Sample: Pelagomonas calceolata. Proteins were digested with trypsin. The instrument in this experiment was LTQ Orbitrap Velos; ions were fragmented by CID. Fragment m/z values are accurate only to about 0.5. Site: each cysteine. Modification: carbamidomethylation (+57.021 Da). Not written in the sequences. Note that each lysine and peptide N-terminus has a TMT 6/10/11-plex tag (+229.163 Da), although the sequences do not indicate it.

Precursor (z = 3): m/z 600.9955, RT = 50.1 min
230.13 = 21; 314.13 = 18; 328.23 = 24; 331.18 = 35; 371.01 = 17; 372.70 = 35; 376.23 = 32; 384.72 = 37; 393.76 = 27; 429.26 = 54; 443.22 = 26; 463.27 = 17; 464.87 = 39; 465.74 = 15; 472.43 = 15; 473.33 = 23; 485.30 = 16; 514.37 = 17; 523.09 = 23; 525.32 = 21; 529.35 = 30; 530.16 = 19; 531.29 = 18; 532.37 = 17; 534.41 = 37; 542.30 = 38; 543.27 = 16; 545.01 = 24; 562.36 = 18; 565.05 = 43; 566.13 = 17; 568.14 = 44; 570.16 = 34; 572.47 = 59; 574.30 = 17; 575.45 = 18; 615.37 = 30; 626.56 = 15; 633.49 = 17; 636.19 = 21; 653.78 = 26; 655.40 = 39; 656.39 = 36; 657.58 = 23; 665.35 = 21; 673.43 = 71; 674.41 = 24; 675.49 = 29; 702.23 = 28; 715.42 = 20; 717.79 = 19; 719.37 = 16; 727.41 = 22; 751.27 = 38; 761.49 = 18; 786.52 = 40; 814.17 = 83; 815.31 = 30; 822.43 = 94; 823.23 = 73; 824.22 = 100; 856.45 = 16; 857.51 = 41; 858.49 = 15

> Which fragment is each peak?
331.18 = y2, 443.22 = b3 or y3-NH3, 464.87 = b8++, 514.37 = y4-NH3, 529.35 = b9++, 565.05 = y11++ or b10++, 572.47 = b4, 615.37 = y12++, 636.19 = b12++, 655.40 = b5-H2O or y6-H2O, 673.43 = y6 or b5, 715.42 = y14++, 751.27 = y15++, 786.52 = b6, 814.17 = b15++, 856.45 = y8-NH3, 857.51 = b7, 858.49 = b7 isotope

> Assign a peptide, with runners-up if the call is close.
AAAETLAAEAAAAERR
P(correct): 0.99

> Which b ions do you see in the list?
b4, b6, b7, b8, b9, b12 and b15.

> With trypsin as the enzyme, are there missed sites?
1 missed: after R15.

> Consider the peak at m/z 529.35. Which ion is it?
The m/z 529.35 peak is b9++, meaning the first 9 residues (AAAETLAAE), charge 2+.

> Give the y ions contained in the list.
y2, y12, y14 and y15.